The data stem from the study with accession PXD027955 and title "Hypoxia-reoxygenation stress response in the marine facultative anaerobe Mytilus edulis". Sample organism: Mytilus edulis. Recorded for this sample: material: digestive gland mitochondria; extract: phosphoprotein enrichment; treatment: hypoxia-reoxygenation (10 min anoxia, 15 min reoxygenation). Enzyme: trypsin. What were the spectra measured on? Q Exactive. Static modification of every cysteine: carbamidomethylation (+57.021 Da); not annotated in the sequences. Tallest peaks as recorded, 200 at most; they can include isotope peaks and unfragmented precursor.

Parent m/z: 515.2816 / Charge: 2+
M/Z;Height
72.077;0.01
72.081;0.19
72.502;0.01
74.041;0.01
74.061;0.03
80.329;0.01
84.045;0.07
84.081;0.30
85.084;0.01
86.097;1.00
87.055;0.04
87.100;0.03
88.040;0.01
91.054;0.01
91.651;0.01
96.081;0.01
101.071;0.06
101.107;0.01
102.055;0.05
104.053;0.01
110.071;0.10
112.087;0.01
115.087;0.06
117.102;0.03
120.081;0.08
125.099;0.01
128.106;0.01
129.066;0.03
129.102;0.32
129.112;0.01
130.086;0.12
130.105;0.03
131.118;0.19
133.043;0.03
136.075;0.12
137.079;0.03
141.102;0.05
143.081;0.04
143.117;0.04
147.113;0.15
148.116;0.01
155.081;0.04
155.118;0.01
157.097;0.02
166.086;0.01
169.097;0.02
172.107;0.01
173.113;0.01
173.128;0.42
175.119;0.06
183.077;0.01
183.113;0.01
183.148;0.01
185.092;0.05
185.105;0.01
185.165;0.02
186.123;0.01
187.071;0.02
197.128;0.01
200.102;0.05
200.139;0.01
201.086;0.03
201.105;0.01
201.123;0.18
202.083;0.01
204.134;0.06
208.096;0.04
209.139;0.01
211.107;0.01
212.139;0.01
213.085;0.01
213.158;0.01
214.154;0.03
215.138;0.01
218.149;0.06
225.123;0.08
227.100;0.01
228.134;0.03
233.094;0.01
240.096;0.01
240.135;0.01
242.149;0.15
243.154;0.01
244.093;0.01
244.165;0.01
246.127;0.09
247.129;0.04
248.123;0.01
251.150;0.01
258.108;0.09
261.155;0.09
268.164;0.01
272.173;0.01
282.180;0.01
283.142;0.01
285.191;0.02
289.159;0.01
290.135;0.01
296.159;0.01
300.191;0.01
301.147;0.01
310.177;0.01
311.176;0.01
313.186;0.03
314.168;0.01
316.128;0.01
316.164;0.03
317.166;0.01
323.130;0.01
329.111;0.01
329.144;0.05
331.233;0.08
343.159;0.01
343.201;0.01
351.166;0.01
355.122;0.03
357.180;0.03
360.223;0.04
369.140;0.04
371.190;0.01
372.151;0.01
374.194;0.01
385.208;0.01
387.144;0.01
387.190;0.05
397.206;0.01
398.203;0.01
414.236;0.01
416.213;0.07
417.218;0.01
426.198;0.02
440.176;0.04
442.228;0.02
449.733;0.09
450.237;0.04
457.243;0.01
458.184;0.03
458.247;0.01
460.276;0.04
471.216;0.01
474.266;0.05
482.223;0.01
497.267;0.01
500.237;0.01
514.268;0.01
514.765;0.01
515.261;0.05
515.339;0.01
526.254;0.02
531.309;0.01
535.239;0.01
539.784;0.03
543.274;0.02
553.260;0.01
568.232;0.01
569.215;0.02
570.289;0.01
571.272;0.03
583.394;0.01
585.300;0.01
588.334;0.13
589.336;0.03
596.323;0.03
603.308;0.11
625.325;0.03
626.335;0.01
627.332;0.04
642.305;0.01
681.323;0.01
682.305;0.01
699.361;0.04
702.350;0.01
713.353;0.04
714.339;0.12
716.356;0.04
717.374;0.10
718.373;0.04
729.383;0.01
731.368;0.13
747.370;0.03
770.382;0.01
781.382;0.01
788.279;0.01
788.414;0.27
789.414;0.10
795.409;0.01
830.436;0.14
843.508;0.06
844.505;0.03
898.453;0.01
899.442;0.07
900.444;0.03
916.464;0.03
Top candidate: IQAEGAELAK, very high
Mods: none
Monoisotopic mass: 1028.5502 Da
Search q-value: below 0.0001
Organism: Mytilus edulis
Observed mass: 1028.549 Da
Residues the ladder does not order: none
Annotated peaks:
147.113	y1
218.149	y2
331.233	y3
460.276	y4
531.309	y5
588.334	y6
717.374	y7
788.414	y8
916.464	y9
242.149	b2
313.186	b3
442.228	b4
570.289	b6
129.102	y1-H2O
130.086	y1-NH3
200.139	y2-H2O
201.123	y2-NH3
699.361	y7-H2O
898.453	y9-H2O
899.442	y9-NH3
449.733	y9-H2O^2
225.123	b2-NH3
296.159	b3-NH3
482.223	b5-NH3
553.260	b6-NH3
681.323	b7-H2O
682.305	b7-NH3
214.154	a2
285.191	a3
414.236	a4
240.096	internal AEG-H2O
258.108	internal AEG
314.168	internal AEL
329.144	internal QAE
371.190	internal GAEL
385.208	internal AELA
84.045	Imm-E-H2O
84.081	Imm-K-NH3
86.097	Imm-L/I
101.071	Imm-Q
101.107	Imm-K
102.055	Imm-E
85.084	Imm-K-NH3 M+1
87.100	Imm-L/I M+1
130.105	y1-H2O M+1
148.116	y1 M+1
243.154	b2 M+1
450.237	y9-H2O^2 M+1
589.336	y6 M+1
718.373	y7 M+1
789.414	y8 M+1
900.444	y9-NH3 M+1
Likely interfering peptide: SLVQENVGGK (2+), giving y2 204.134, y3 261.155, b3 300.191, y4 360.223, y5 474.266, y6 603.308, y7 731.368, y8 830.436